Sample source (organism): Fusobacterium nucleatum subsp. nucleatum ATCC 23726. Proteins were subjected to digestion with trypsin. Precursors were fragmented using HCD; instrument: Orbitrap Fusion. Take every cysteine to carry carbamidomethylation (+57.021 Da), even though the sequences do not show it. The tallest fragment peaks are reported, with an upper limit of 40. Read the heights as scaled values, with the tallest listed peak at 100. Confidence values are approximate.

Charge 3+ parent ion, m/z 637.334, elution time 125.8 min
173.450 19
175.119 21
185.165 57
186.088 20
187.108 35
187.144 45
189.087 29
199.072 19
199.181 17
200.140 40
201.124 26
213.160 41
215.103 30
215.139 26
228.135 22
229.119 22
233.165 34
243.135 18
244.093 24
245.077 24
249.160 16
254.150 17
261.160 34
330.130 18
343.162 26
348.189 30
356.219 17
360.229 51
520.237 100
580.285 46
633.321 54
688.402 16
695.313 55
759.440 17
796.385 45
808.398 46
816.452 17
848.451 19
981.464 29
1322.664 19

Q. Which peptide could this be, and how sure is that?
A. IVFLVDEIGQYIGDNSK
Reliability: confident, 99%

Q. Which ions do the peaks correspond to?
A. 348.19 (y3), 520.24 (y5), 633.32 (y6), 796.39 (y7), 981.46 (y9), 213.16 (b2), 360.23 (b3), 816.45 (b7), 185.17 (a2)